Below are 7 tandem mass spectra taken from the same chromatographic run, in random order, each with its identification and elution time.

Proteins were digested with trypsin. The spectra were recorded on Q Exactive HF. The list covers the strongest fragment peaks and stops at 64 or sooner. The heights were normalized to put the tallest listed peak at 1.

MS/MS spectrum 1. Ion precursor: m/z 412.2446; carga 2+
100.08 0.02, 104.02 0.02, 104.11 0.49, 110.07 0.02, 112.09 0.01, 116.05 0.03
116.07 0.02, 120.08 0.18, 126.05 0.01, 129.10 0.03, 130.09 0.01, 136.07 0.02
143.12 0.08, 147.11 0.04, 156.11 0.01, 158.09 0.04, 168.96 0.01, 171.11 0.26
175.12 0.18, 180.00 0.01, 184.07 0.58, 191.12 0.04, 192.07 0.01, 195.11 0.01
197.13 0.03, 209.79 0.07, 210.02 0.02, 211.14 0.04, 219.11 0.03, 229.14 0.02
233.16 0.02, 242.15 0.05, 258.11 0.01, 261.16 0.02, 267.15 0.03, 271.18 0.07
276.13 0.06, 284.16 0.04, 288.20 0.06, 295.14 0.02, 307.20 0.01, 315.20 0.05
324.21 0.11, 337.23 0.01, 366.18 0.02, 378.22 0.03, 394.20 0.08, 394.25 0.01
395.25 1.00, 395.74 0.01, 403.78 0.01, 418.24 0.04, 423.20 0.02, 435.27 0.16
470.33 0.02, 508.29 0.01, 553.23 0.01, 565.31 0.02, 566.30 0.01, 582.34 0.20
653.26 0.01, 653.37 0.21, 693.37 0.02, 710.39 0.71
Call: LGAFFIR - 99%
Assignments: y1 at 175.12 | y2 at 288.20 | y3 at 435.27 | y4 at 582.34 | y5 at 653.37 | y6 at 710.39 | b2 at 171.11 | b3 at 242.15 | y1-NH3 at 158.09 | y2-NH3 at 271.18 | y3-NH3 at 418.24 | y4-NH3 at 565.31 | y6-NH3 at 693.37 | a2 at 143.12 | internal AF-CO at 191.12 | internal AF at 219.11 | internal FI-CO at 233.16 | internal FI at 261.16 | internal FF-CO at 267.15 | internal GAF at 276.13 | internal FF at 295.14 | internal AFF at 366.18 | internal GAFF at 423.20 | Imm-R-NH3 at 112.09 | Imm-F at 120.08
Recorded at 44.0 min

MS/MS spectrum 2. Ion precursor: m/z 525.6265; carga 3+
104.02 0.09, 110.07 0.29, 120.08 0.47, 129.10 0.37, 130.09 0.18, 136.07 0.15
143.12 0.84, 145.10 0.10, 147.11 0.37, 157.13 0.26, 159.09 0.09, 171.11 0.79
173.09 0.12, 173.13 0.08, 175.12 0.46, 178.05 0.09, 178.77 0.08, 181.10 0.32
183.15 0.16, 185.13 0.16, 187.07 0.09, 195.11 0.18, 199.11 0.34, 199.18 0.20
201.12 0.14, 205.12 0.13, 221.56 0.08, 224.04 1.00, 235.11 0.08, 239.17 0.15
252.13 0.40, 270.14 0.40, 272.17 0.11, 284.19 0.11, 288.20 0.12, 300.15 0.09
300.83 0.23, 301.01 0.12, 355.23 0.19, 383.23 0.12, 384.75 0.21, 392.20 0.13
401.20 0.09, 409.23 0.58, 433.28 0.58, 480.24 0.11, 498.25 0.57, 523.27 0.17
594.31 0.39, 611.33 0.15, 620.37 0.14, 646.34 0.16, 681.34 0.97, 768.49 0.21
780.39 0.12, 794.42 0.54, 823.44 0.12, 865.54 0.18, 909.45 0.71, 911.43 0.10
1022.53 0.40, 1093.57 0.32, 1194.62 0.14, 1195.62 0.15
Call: GLLPTALDISANPHR - 99%
Assignments: y1 at 175.12 | y3 at 409.23 | y3(2+) at 205.12 | y4 at 523.27 | y5 at 594.31 | y6 at 681.34 | y7 at 794.42 | y8 at 909.45 | y9 at 1022.53 | y10 at 1093.57 | y11 at 1194.62 | y12(2+) at 646.34 | b2 at 171.11 | b3 at 284.19 | y3-NH3 at 392.20 | a2 at 143.12 | internal TA-CO at 145.10 | internal AL-CO at 157.13 | internal TA at 173.09 | internal IS-CO at 173.13 | internal PT-H2O at 181.10 | internal AL at 185.13 | internal PT at 199.11 | internal IS at 201.12 | internal PTA-H2O at 252.13 | internal PTA at 270.14 | internal ALD at 300.15 | internal LPTA at 383.23 | internal TALD at 401.20 | internal PTALD at 498.25 | Imm-H at 110.07 | y11 M+1 at 1195.62
Recorded at 42.4 min

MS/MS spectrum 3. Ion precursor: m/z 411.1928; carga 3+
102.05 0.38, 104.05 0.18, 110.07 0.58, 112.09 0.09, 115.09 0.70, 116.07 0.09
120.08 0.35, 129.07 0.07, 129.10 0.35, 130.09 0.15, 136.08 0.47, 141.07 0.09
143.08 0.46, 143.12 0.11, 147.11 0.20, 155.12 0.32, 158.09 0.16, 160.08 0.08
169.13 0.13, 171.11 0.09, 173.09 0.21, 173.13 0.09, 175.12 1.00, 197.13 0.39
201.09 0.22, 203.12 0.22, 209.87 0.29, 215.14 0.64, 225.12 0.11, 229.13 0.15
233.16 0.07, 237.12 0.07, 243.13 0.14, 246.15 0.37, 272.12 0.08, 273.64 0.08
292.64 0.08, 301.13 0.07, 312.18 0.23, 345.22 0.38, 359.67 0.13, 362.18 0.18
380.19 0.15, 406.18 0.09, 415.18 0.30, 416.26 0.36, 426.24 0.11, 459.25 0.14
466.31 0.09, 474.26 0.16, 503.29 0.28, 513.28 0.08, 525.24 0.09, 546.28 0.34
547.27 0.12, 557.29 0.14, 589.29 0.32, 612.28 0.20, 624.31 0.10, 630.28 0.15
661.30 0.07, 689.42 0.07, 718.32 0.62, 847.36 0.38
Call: AAELEGDSFHR - 90%
Assignments: y1 at 175.12 | y2 at 312.18 | y3 at 459.25 | y4 at 546.28 | y4(2+) at 273.64 | y5 at 661.30 | y6 at 718.32 | y6(2+) at 359.67 | y7 at 847.36 | b2 at 143.08 | b3 at 272.12 | y1-NH3 at 158.09 | y7-H2O(2+) at 415.18 | a2 at 115.09 | Imm-E at 102.05 | Imm-H at 110.07 | Imm-R-NH3 at 112.09 | Imm-F at 120.08
Recorded at 23.3 min

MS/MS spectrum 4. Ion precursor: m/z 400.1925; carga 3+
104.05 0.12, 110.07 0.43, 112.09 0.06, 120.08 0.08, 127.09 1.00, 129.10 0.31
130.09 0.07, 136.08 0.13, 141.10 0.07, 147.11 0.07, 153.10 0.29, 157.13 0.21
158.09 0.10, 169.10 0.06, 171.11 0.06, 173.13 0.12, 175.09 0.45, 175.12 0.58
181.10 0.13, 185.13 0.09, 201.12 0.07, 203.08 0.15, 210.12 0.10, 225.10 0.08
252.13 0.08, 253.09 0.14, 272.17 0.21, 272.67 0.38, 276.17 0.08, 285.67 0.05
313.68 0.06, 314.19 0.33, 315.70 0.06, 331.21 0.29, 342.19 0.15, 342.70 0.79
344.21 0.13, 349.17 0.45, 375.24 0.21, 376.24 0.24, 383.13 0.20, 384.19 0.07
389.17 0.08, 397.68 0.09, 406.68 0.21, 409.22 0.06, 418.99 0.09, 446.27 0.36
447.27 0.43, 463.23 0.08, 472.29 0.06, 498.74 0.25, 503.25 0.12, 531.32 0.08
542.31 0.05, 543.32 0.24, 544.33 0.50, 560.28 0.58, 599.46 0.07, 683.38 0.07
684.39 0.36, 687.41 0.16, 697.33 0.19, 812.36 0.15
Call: AMALDHGGDGVR - 99%
Assignments: y1 at 175.12 | y3 at 331.21 | y5 at 503.25 | y5(2+) at 252.13 | y6 at 560.28 | y7 at 697.33 | y7(2+) at 349.17 | y8 at 812.36 | y8(2+) at 406.68 | y9(2+) at 463.23 | y10(2+) at 498.74 | b2 at 203.08 | y1-NH3 at 158.09 | y8-H2O(2+) at 397.68 | a2 at 175.09 | Imm-M at 104.05 | Imm-H at 110.07 | Imm-R-NH3 at 112.09
Recorded at 20.9 min

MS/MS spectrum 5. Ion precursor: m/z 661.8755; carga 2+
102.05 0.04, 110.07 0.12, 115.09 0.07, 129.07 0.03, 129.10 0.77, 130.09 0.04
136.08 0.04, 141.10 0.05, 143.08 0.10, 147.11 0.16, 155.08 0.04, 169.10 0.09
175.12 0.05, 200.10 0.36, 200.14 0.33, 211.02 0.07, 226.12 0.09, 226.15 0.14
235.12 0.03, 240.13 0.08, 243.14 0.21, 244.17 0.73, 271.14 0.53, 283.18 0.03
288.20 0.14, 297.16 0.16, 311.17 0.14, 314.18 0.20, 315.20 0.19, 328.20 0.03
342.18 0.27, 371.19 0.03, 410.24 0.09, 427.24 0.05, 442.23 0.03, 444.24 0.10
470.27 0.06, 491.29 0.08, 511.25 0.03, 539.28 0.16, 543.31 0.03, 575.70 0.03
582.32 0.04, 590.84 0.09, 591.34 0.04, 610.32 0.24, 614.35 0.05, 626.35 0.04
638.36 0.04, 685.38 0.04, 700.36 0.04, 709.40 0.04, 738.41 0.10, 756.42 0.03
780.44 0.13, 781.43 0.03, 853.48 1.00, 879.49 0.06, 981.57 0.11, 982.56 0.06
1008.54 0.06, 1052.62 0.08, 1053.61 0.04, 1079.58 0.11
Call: AAGAAKPAAAVEAPK - 99%
Assignments: y1 at 147.11 | y2 at 244.17 | y3 at 315.20 | y4 at 444.24 | y5 at 543.31 | y6 at 614.35 | y7 at 685.38 | y8 at 756.42 | y9 at 853.48 | y9(2+) at 427.24 | y10 at 981.57 | y10(2+) at 491.29 | y11 at 1052.62 | y13(2+) at 590.84 | y14(2+) at 626.35 | b2 at 143.08 | b3 at 200.10 | b4 at 271.14 | b5 at 342.18 | b6 at 470.27 | b8 at 638.36 | b9 at 709.40 | b10 at 780.44 | b12 at 1008.54 | b13 at 1079.58 | y1-H2O at 129.10 | y1-NH3 at 130.09 | y2-H2O at 226.15 | y8-H2O at 738.41 | y13-NH3(2+) at 582.32 | b8-NH3(2+) at 311.17 | a2 at 115.09 | a4 at 243.14 | a5 at 314.18 | internal AG at 129.07 | internal PA-CO at 141.10 | internal PA at 169.10 | internal AK at 200.14 | internal PAA at 240.13 | internal GAAK at 328.20 | internal AAVE at 371.19 | internal PAAAV at 410.24 | internal PAAAVE at 539.28 | Imm-E at 102.05
Recorded at 18.3 min

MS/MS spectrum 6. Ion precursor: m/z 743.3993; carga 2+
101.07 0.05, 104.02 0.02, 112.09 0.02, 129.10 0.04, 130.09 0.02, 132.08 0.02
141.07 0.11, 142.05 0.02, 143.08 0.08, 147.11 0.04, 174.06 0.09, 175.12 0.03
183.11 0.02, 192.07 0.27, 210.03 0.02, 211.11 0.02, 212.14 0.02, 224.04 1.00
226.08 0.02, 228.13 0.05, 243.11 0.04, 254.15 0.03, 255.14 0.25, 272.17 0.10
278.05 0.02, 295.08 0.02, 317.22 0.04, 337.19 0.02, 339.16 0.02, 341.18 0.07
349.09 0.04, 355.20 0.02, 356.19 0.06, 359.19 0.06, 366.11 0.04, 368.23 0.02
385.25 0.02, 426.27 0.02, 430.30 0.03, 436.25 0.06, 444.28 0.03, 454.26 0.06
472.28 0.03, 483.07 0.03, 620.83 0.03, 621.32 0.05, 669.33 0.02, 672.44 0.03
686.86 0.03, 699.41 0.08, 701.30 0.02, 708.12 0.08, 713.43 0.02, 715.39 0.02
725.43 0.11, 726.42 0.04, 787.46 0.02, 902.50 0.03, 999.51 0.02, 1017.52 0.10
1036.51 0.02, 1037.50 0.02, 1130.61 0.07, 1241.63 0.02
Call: INQLDDDNKLGLK - 99%
Assignments: y1 at 147.11 | y3 at 317.22 | y4 at 430.30 | y6 at 672.44 | y7 at 787.46 | y8 at 902.50 | y9 at 1017.52 | y10 at 1130.61 | y12(2+) at 686.86 | b2 at 228.13 | b3 at 356.19 | y1-H2O at 129.10 | y1-NH3 at 130.09 | y9-H2O at 999.51 | y11-NH3 at 1241.63 | y11-H2O(2+) at 620.83 | y11-NH3(2+) at 621.32 | b2-NH3 at 211.11 | b3-NH3 at 339.16 | Imm-Q at 101.07
Recorded at 28.9 min

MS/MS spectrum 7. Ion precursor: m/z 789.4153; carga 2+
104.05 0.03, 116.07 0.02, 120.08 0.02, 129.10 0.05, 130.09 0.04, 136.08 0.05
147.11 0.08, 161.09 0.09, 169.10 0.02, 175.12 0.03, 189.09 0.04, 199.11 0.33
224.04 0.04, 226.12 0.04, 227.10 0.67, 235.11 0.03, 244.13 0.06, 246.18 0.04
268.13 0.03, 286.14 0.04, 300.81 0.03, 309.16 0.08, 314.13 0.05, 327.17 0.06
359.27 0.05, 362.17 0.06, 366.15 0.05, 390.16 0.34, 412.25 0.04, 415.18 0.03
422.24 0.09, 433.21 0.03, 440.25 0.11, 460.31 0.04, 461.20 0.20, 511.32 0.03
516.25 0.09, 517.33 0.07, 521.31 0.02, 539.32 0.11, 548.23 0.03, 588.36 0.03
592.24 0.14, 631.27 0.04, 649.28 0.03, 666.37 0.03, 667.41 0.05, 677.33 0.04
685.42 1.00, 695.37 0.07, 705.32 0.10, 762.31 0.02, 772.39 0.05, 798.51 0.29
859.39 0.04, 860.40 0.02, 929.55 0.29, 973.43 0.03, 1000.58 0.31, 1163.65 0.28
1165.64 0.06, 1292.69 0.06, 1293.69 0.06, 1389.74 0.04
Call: TSPEYAMLPAGTIVK - 99%
Assignments: y1 at 147.11 | y2 at 246.18 | y3 at 359.27 | y4 at 460.31 | y5 at 517.33 | y6 at 588.36 | y7 at 685.42 | y8 at 798.51 | y9 at 929.55 | y10 at 1000.58 | y11 at 1163.65 | y12 at 1292.69 | y13 at 1389.74 | y13(2+) at 695.37 | b2 at 189.09 | b3 at 286.14 | b4 at 415.18 | b6 at 649.28 | y1-H2O at 129.10 | y1-NH3 at 130.09 | y7-H2O at 667.41 | b3-H2O at 268.13 | b6-H2O at 631.27 | b7-H2O at 762.31 | a2 at 161.09 | internal PA at 169.10 | internal PE-CO at 199.11 | internal PAG at 226.12 | internal PE at 227.10 | internal YA at 235.11 | internal SPE at 314.13 | internal PAGT at 327.17 | internal YAM at 366.15 | internal PEY at 390.16 | internal PAGTI at 440.25 | internal PEYA at 461.20 | internal PAGTIV at 539.32 | internal PEYAM at 592.24 | internal PEYAML at 705.32 | Imm-M at 104.05 | Imm-Y at 136.08 | y12 M+1 at 1293.69
Recorded at 42.2 min